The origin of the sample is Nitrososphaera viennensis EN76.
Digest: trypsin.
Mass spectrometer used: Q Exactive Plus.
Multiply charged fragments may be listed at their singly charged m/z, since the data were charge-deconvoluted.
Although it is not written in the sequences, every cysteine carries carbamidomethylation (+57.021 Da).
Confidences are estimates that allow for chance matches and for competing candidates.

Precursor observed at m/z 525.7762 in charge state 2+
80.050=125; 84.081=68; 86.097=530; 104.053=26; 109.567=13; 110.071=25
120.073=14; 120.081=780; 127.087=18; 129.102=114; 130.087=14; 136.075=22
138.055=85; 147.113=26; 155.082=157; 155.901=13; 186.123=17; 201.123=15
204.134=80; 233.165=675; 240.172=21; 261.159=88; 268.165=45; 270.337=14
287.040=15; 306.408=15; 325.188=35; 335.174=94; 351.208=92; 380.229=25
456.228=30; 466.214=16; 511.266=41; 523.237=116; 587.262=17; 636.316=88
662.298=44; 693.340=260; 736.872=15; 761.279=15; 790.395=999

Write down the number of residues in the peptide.
10 residues in total.

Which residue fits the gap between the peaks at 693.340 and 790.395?
Gap: 97.055 | Match: proline (P) | Residue mass: 97.053

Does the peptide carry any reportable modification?
The answer is no.

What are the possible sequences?
FLPGLGMMGK
Match confidence: very high, 99%
Competing matches: none close

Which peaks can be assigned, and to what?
{"imm K-NH3": 84.081, "imm L/I": 86.097, "imm M": 104.053, "imm F": 120.081, "internal-PG-CO": 127.087, "y1-H2O": 129.102, "y1-NH3": 130.087, "y1": 147.113, "internal-PG": 155.082, "y2-H2O": 186.123, "y2": 204.134, "a2": 233.165, "b2": 261.159, "internal-LPG": 268.165, "internal-PGLG": 325.188, "y3": 335.174, "internal-PGLGM": 456.228, "y4": 466.214, "y5": 523.237, "y6": 636.316, "y7": 693.340, "y8": 790.395}

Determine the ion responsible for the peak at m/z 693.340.
For m/z 693.340, the assignment is y7: the last 7 residues (GLGMMGK), charge 1+.